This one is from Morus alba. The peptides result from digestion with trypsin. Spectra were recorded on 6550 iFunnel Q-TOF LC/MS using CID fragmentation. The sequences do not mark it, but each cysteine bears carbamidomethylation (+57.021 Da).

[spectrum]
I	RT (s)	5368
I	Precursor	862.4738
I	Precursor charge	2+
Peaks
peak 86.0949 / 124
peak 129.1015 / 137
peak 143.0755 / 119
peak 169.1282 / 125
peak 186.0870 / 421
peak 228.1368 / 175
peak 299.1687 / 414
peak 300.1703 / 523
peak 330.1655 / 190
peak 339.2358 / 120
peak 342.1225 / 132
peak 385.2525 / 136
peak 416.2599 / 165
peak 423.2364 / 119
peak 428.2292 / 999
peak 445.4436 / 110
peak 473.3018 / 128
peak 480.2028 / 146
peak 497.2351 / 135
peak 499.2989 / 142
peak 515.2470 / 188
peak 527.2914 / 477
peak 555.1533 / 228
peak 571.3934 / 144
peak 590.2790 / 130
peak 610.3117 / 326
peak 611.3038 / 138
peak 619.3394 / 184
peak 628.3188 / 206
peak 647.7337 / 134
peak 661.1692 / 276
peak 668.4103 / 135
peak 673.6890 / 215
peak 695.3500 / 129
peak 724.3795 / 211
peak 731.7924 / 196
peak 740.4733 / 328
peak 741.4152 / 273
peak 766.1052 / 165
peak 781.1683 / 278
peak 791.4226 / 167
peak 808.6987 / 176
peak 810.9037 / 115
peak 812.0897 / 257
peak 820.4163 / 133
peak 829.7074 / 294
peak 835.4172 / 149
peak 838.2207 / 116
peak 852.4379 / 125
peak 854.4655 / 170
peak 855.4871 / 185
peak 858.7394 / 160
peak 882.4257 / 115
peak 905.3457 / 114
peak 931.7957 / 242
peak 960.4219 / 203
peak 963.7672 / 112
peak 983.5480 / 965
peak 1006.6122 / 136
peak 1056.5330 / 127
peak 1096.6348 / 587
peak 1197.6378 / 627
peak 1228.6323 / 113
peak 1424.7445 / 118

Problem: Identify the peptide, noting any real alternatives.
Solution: ANLSELLGADPAVVNLK - very likely

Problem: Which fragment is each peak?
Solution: immonium L/I = 86.0949 | y1-H2O = 129.1015 | b2 = 186.0870 | b3 = 299.1687 | int. LSE = 330.1655 | y4 = 473.3018 | b5-H2O = 497.2351 | b5 = 515.2470 | b6-H2O = 610.3117 | b6-NH3 = 611.3038 | b6 = 628.3188 | b7-NH3 = 724.3795 | y7 = 740.4733 | b7 = 741.4152 | b9-NH3 = 852.4379 | y8 = 855.4871 | y10 = 983.5480 | y11 = 1096.6348

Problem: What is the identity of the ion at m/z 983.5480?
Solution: The annotation at m/z 983.5480 is y10, which stands for the last 10 residues (GADPAVVNLK), charge 1+.